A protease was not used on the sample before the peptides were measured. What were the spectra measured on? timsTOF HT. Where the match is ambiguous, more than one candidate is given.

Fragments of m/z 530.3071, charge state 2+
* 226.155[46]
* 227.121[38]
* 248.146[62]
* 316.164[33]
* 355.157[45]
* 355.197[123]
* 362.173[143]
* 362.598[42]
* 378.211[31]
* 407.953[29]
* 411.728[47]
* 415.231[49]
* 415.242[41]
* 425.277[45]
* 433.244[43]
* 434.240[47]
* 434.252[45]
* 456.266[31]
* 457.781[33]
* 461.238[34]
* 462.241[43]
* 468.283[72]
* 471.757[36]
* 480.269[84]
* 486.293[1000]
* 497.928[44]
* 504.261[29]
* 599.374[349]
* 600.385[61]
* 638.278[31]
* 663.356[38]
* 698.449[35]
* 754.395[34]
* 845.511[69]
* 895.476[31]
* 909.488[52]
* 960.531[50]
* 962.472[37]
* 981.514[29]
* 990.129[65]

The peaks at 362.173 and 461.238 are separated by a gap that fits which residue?
Difference 99.065, in line with valine (V) (residue mass 99.068).

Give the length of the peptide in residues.
Its length is 9 residues.

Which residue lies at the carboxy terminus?
That is leucine or isoleucine (L/I).

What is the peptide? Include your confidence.
VDFVIPKEL
Confidence: 0.99
Also possible: none in contention

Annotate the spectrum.
226.155 internal PK
355.197 internal PKE
362.173 b3
433.244 a4
461.238 b4
468.283 y4-18
486.293 y4
599.374 y5
698.449 y6
845.511 y7
960.531 y8

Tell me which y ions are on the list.
y4, y5, y6, y7 and y8.

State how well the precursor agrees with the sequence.
Calculated m/z: 530.3079; error: -1.5 ppm.